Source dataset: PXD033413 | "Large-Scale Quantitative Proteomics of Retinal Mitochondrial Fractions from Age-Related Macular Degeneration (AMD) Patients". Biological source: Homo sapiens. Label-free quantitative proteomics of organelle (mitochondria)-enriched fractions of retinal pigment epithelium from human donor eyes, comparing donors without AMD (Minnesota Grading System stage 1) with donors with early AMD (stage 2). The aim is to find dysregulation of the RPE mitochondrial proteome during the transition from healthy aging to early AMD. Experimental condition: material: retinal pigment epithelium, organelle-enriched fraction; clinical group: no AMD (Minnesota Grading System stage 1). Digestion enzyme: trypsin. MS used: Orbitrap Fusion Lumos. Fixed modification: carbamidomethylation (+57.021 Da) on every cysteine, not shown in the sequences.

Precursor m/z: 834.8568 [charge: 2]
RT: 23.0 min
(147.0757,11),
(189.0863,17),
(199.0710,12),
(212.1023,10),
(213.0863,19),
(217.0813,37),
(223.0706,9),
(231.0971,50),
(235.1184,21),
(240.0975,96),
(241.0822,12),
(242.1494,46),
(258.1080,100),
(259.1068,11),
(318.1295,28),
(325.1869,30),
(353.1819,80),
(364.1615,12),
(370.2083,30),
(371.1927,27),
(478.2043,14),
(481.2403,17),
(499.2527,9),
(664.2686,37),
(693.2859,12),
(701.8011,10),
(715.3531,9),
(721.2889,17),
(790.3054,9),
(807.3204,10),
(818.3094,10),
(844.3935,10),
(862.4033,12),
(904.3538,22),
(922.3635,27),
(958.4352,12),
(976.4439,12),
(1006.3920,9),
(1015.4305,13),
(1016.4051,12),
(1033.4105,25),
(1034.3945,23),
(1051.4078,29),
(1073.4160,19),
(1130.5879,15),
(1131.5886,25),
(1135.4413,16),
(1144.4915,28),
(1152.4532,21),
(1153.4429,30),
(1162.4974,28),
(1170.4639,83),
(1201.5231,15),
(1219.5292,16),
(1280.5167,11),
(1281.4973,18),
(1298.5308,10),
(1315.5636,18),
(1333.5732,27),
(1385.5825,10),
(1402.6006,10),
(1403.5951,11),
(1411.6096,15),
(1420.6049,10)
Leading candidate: EQLQPHENGEGNSET
Assignment confidence: very high, 99%
Competing matches: none found
Mods: none; Monoisotopic mass: 1667.7023 Da; Organism: Homo sapiens; Precursor neutral mass: 1667.699 Da; Residues whose order the peaks leave open: E1-Q2, H6-E7, G9-E10, E14-T15
Peak labels: b2 = 258.1080; b2-H2O = 240.0975; y11 = 1170.4639; b3-H2O = 353.1819; y2-H2O = 231.0971; internal QL = 242.1494; internal PHENGE = 664.2686; internal SE = 217.0813; y11-NH3 = 1153.4429; internal QLQ = 370.2083; b10-H2O = 1144.4915; y3-H2O = 318.1295; b10 = 1162.4974; b12 = 1333.5732; b3 = 371.1927; internal PH = 235.1184; y11-H2O = 1152.4532; y10 = 1073.4160; b12-H2O = 1315.5636; y12-NH3 = 1281.4973; b4-H2O = 481.2403; internal SE-CO = 189.0863; b11 = 1219.5292; b11-H2O = 1201.5231; y13 = 1411.6096; internal PHEN = 478.2043; b8-H2O = 958.4352; b2-NH3 = 241.0822; internal PHE = 364.1615; b7 = 862.4033; internal SE-H2O = 199.0710; b8 = 976.4439; b13-NH3 = 1403.5951; y12-H2O = 1280.5167; y8 = 807.3204; b13-H2O++ = 701.8011; y12 = 1298.5308; b7-H2O = 844.3935; b13 = 1420.6049; b13-H2O = 1402.6006; b6-H2O = 715.3531; b4 = 499.2527